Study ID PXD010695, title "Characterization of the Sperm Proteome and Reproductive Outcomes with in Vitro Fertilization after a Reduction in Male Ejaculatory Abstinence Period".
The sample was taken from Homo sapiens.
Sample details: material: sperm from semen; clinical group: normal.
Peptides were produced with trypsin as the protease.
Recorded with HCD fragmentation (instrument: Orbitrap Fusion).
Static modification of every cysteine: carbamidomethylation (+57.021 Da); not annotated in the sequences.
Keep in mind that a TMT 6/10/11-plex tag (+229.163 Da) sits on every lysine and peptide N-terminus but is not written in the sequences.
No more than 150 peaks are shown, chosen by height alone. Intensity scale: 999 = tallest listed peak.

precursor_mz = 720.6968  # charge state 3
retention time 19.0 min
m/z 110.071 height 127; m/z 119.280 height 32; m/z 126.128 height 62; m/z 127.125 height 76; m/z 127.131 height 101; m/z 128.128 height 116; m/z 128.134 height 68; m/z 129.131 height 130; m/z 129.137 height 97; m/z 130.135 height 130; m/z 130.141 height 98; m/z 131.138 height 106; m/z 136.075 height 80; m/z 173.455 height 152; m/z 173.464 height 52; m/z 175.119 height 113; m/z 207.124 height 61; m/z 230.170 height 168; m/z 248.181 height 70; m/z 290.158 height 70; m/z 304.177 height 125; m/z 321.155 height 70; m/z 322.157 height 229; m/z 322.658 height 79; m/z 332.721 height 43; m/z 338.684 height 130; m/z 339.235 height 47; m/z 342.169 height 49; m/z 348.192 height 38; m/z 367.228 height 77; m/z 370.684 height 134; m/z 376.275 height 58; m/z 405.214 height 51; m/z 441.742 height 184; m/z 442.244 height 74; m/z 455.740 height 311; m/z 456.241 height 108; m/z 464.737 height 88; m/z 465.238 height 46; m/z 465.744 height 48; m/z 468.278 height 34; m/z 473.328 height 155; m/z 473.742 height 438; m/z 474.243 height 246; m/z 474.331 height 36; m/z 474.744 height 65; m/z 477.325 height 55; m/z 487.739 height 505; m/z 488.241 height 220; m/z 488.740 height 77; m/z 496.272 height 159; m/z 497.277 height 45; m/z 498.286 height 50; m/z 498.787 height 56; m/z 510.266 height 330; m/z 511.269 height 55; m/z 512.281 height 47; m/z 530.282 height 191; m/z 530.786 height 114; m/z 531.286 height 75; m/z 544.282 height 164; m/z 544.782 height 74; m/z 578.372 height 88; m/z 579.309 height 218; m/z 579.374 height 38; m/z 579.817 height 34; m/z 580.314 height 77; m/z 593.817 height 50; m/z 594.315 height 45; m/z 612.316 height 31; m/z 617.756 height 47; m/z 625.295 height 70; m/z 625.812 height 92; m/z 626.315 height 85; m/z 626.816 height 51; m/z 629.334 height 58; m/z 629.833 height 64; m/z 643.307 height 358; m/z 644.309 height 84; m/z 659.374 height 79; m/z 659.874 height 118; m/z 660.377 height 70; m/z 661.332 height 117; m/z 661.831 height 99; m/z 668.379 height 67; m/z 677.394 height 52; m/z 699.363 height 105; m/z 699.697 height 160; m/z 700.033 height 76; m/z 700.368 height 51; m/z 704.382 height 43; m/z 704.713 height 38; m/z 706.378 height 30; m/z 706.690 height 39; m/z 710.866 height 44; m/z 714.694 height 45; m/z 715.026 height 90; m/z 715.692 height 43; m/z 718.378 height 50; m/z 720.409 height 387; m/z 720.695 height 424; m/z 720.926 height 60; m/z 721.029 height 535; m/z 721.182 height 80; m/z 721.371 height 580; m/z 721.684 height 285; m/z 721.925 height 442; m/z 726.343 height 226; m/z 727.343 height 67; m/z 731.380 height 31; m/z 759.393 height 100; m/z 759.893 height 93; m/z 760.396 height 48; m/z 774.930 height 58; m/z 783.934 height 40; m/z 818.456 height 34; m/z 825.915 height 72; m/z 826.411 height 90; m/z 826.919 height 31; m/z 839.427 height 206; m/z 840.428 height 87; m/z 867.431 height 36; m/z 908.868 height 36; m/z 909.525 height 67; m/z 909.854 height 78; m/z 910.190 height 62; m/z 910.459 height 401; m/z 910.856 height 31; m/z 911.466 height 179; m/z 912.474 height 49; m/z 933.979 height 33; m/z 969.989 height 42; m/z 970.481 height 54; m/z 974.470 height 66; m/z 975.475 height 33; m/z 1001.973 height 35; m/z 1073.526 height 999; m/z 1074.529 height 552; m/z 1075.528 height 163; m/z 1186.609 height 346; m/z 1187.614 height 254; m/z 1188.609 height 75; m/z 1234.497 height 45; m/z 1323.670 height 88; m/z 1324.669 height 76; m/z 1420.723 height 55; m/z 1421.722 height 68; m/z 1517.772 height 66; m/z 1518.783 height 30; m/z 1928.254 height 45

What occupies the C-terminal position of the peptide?
The residue is arginine (R).

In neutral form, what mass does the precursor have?
The m/z less the proton mass (1.00728), all multiplied by 3, is 2159.069 Da.

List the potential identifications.
HEM(ox)PPHIYAITDTAYR (prob. 0.99)

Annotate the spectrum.
175.119,y1
510.266,y4
625.295,y5
726.343,y6
839.427,y7
910.459,y8
455.740,y8++
1073.526,y9
1186.609,y10
1323.670,y11
1420.723,y12
710.866,y12++
1517.772,y13
759.393,y13++
367.228,b1
496.272,b2
643.307,b3
322.157,b3++
370.684,b4++
974.470,b6
487.739,b6++
544.282,b7++
625.812,b8++
661.332,b9++
825.915,b12++
321.155,y2-NH3
579.309,b3-CH4SO
867.431,b13-H2O++
339.235,a1
468.278,a2
699.363,precursor-CH4SO+++
714.694,precursor-H2O+++
715.026,precursor-NH3+++
720.695,precursor+++
348.192,internal IYA
511.269,internal PHIY
110.071,immonium H
136.075,immonium Y
230.170,intact tag
126.128,reporter ion
127.125,reporter ion
127.131,reporter ion
128.128,reporter ion
128.134,reporter ion
129.131,reporter ion
129.137,reporter ion
130.135,reporter ion
130.141,reporter ion
131.138,reporter ion
322.658,b3++ isotope
456.241,y8++ isotope
488.241,b6++ isotope
488.740,b6++ 2nd isotope
497.277,b2 isotope
544.782,b7++ isotope
580.314,b3-CH4SO isotope
626.315,b8++ isotope
626.816,b8++ 2nd isotope
644.309,b3 isotope
661.831,b9++ isotope
699.697,precursor-CH4SO+++ isotope
700.033,precursor-CH4SO+++ 2nd isotope
700.368,precursor-CH4SO+++ 3rd isotope
721.029,precursor+++ isotope
727.343,y6 isotope
759.893,y13++ isotope
760.396,y13++ 2nd isotope
826.411,b12++ isotope
826.919,b12++ 2nd isotope
840.428,y7 isotope
911.466,y8 isotope
912.474,y8 2nd isotope
975.475,b6 isotope
1074.529,y9 isotope
1075.528,y9 2nd isotope
1187.614,y10 isotope
1188.609,y10 2nd isotope
1324.669,y11 isotope
1421.722,y12 isotope
1518.783,y13 isotope